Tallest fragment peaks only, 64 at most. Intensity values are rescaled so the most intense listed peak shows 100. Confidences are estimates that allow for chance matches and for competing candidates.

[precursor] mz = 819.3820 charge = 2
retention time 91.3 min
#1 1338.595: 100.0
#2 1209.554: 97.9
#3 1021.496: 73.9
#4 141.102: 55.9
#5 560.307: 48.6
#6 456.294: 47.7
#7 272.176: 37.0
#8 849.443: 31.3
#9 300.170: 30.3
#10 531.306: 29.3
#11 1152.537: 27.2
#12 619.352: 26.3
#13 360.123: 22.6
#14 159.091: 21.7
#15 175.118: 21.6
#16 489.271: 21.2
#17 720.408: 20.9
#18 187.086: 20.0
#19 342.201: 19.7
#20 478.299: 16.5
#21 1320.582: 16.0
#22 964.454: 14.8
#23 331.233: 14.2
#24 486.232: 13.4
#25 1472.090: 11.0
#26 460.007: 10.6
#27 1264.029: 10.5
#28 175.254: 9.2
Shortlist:
* LWEGMGDETYPLAR	0.99
Precursor error: -3.7 ppm
Intensity explained: 65%
Taxon: Homo sapiens
Measured neutral mass: 1636.749 Da
Stretches of unproven order: L1-W2, G6-D7, P11-A13
Labelled peaks:
1338.60	y12
1209.55	y11
1021.50	y9
456.29	y4
272.18	a2
849.44	y7
300.17	b2
1152.54	y10
619.35	y5
159.09	immonium W
175.12	y1
720.41	y6
1320.58	y12-H2O
486.23	b4

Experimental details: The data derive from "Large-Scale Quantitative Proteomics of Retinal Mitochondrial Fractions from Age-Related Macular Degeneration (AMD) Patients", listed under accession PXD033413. Species of origin: Homo sapiens. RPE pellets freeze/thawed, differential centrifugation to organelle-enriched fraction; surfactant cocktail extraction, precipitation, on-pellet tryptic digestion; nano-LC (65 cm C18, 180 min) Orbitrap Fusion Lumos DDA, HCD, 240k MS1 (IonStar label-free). Experimental condition: material: retinal pigment epithelium, organelle-enriched fraction; clinical group: early AMD (Minnesota Grading System stage 2). The peptides come from proteins digested with trypsin. What were the spectra measured on? Orbitrap Fusion Lumos.